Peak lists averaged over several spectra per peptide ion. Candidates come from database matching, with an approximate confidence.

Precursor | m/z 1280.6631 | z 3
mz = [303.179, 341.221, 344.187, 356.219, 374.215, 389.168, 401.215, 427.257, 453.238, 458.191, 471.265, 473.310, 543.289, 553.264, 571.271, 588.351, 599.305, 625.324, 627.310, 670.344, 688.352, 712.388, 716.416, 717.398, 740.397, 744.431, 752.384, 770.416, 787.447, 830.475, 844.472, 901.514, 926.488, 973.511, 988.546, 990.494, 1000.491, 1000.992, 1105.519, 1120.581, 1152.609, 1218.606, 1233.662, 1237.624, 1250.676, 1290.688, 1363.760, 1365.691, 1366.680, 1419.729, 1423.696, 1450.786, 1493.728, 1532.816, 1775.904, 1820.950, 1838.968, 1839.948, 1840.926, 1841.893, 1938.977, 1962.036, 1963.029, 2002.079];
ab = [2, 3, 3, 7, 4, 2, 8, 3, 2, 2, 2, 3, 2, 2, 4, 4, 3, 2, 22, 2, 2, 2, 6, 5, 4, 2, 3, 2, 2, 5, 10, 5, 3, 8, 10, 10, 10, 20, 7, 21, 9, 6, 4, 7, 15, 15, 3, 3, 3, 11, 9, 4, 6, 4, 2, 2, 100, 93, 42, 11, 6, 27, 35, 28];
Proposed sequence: INC[+57.0215]NLQRLDGPVTGN[+0.9840]GKIINELEGIFEGAGWNVIK [50%] / IN[+0.9840]C[+57.0215]NLQRLDGPVTGNGKIINELEGIFEGAGWNVIK [30%] / INC[+57.0215]N[+0.9840]LQRLDGPVTGNGKIINELEGIFEGAGWNVIK [5%]
From protein: Pyruvate dehydrogenase E1 component (aceE, P0AFG8) | Protein positions: 258-292
Fragment assignments under the best match:
internal IIN	341.22
y4	473.31
y6	716.42
y7-NH3	770.42
y7	787.45
y8	844.47
y9	973.51
y10	1120.58
y11	1233.66
y12	1290.69
y13	1419.73
y14	1532.82
y16	1775.90
y18	2002.08

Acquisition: Sample origin: Escherichia coli. The method of fragmentation was HCD.